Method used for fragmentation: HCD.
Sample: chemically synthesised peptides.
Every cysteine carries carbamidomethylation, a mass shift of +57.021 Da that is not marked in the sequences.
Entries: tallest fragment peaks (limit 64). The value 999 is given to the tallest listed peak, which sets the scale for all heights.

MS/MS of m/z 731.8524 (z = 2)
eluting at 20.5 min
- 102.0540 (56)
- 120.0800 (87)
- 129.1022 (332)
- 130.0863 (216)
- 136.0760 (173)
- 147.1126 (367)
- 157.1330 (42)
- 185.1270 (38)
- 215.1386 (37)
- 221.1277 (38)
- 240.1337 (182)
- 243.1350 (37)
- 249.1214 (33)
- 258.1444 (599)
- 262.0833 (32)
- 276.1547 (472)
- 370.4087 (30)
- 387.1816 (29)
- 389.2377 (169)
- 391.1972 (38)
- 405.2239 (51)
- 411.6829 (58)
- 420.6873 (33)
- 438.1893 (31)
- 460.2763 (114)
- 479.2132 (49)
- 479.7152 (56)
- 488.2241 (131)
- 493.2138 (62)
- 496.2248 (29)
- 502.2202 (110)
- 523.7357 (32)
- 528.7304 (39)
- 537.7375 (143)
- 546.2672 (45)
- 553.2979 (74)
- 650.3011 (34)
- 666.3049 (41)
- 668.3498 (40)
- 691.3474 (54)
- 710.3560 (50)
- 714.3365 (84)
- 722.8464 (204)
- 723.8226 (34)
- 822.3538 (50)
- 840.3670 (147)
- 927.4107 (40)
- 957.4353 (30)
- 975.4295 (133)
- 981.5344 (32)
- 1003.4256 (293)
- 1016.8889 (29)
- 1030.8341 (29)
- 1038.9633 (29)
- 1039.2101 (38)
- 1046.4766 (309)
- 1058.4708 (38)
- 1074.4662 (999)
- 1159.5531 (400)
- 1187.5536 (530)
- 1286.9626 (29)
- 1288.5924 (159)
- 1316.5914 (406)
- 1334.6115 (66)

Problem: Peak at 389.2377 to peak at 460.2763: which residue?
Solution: The spacing of 71.0386 matches alanine (A), whose residue mass is 71.0371.

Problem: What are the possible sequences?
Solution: FTRTCSSYAIEK
P(correct): 99%
Alternative assignments: none found

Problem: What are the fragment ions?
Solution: 102.05 [imm(E)], 120.08 [imm(F)], 129.10 [y1-H2O], 130.09 [y1-NH3], 136.08 [imm(Y)], 147.11 [y1], 157.13 [internal-AI-CO], 185.13 [internal-AI], 215.14 [internal-IE-CO], 221.13 [a2], 243.14 [internal-IE], 249.12 [b2], 258.14 [y2-H2O], 262.08 [internal-TC], 276.15 [y2], 389.24 [y3], 405.22 [b3], 411.68 [b7-H2O++], 420.69 [b7++], 460.28 [y4], 493.21 [b8-H2O++], 502.22 [b8++], 528.73 [b9-H2O++], 537.74 [b9++], 666.30 [b5], 722.85 [precursor-H2O++], 822.35 [b7-H2O], 840.37 [b7], 957.44 [y8], 975.43 [a8], 1003.43 [b8], 1046.48 [a9], 1058.47 [y9], 1074.47 [b9], 1159.55 [a10], 1187.55 [b10], 1288.59 [a11], 1316.59 [b11]